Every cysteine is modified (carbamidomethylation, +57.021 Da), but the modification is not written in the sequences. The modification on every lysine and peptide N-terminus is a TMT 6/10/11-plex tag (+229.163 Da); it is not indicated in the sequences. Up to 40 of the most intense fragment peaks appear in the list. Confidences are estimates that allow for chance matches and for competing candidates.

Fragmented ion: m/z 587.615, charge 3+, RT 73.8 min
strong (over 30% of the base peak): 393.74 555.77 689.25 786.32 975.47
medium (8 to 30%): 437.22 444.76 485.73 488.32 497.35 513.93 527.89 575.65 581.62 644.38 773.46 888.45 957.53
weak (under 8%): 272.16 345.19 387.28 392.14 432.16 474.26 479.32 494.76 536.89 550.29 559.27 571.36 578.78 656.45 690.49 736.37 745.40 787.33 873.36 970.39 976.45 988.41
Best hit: GPLFEDSPPCCPR (0.99)
PTMs: only the fixed ones | Elemental formula: C73[13C]4H118N19[15N]O23S2 | Monoisotopic mass: 1759.8225 Da | Share of listed intensity explained: 74% | Source protein: Ribonuclease 3 (DROSHA, Q9NRR4) | Residues: 666-678 | Protein's organism: Homo sapiens | Neutral mass: 1759.823 Da | Stretches of unproven order: G1-L3, P9-C10, P12-R13
Assignments: 272.16 (y2); 345.19 (y5 2+); 393.74 (y6 2+); 432.16 (y3); 437.22 (y7 2+); 444.76 (b6 2+); 485.73 (y8-H2O 2+); 488.32 (b7 2+); 494.76 (y8 2+); 497.35 (b3); 527.89 (b8-H2O 2+); 536.89 (b8 2+); 550.29 (y9-H2O 2+); 559.27 (y9 2+); 581.62 (precursor-H2O 3+); 644.38 (b4); 656.45 (b10-H2O 2+); 689.25 (y5); 736.37 (b11-H2O 2+); 773.46 (b5); 786.32 (y6); 787.33 (y6 iso1); 873.36 (y7); 888.45 (b6); 957.53 (b7-H2O); 970.39 (y8-H2O); 975.47 (b7); 976.45 (b7 iso1); 988.41 (y8)

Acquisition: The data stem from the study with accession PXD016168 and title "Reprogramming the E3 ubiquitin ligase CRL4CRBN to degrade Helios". The biological source of the sample is Homo sapiens. The sample: run type: fraction series; strain: Jurkat; material: cells; health: T-cell acute lymphoblastic leukemia cell line; time: 4 hours; tmt channels: vehicle (DMSO) x3, ALV1 1 µM, ALV2 1 µM; fraction: 2. The peptides come from proteins digested with trypsin. The spectra come from Orbitrap Fusion Lumos, and fragmentation was by CID. Low-resolution MS/MS; allow 0.5 m/z on fragment masses.